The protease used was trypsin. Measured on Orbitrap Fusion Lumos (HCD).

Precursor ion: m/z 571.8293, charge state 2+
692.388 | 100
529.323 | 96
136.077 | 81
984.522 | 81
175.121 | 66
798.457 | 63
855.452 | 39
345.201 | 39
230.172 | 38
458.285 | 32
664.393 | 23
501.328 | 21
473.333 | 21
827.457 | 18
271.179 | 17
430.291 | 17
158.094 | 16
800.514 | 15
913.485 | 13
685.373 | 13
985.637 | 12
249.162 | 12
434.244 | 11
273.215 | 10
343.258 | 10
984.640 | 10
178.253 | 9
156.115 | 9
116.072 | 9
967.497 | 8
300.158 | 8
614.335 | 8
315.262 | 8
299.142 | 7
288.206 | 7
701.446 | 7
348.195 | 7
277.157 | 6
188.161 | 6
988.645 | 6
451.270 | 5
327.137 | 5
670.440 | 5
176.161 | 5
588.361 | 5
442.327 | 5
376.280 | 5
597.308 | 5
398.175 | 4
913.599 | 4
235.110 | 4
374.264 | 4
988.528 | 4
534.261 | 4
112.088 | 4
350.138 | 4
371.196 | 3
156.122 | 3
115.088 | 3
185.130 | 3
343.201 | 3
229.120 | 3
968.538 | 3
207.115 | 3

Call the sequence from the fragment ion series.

The precursor, m/z 571.8293 with charge state 2+, has neutral mass 1141.644 Da.

y-ion series, C-terminus onward, starting at 19.018 (water plus a proton):
y1 175.121: +156.103 = R
y2 288.206: +113.085 = L/I
y3 451.270: +163.064 = Y
y4 614.335: +163.065 = Y
y5 685.373: +71.038 = A
y6 798.457: +113.084 = L/I
Subtracting the last y ion from MH+: 344.19 = D with the terminal +229.16

The b series goes from the N-terminus, and its starting value is a proton (1.007):
b1 345.201: +344.194 = D with the terminal +229.16
b2 458.285: +113.084 = L/I
b3 529.323: +71.038 = A
b4 692.388: +163.065 = Y
b5 855.452: +163.064 = Y
b6 968.538: +113.086 = L/I
The last b ion falls 156.10 short of MH+ minus water, which corresponds to R

It matches (tmt)-DLAYYLR, which is 1141.633 Da by calculation. These steps cannot tell L from I.

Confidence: confident, 99%
Annotation: 692.388 -> b4; 529.323 -> b3; 136.077 -> immonium Y; 175.121 -> y1; 798.457 -> y6; 855.452 -> b5; 345.201 -> b1; 230.172 -> intact tag; 458.285 -> b2; 664.393 -> a4; 501.328 -> a3; 827.457 -> a5; 271.179 -> y2-NH3; 430.291 -> a2; 158.094 -> y1-NH3; 685.373 -> y5; 249.162 -> YL-CO internal; 434.244 -> y3-NH3; 614.335 -> y4; 299.142 -> YY-CO internal; 288.206 -> y2; 348.195 -> LAY internal; 277.157 -> YL internal; 451.270 -> y3; 327.137 -> YY internal; 597.308 -> y4-NH3; 398.175 -> AYY internal; 235.110 -> AY internal; 112.088 -> immonium R-NH3; 185.130 -> LA internal; 968.538 -> b6; 207.115 -> AY-CO internal